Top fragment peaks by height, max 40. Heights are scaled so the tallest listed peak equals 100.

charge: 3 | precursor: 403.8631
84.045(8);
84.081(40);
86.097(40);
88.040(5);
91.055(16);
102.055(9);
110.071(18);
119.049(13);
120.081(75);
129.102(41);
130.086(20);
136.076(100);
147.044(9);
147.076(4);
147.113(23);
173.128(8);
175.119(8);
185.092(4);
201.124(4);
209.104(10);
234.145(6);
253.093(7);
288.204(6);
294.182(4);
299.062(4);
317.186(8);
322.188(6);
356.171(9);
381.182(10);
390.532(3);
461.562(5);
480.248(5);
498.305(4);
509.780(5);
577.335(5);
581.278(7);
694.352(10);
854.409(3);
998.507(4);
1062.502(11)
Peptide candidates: {"FAHLC[Carbamidomethyl]TVM[Oxidation]SK": "99%"}
Theoretical neutral mass: 1208.5682 Da
Error: -0.6 ppm
Explained intensity: 54%
Bonds covered: 6 of 9
Neutral mass: 1208.567 Da
Order not fixed by the main ion series: A2-H3, L4-T6
Annotated peaks: 84.081 imm(K-NH3), 86.097 imm(L/I), 110.071 imm(H), 120.081 imm(F), 129.102 y1-H2O+, 130.086 y1-NH3+, 147.113 y1+, 234.145 y2+, 322.188 internal AHL, 356.171 b3+, 381.182 y3+, 480.248 y4+, 854.409 y7+, 998.507 y9-CH4SO+, 1062.502 y9+

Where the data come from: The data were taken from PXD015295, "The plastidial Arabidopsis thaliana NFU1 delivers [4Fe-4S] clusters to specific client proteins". Source species: Arabidopsis thaliana. Conditions of this sample: material: seedlings; time: 14 days; extract: anti-GFP co-immunoprecipitate. The peptides result from digestion with trypsin. Acquisition instrument: Q Exactive. Fragment m/z values are singly charged equivalents where a charge could be assigned, and as recorded otherwise.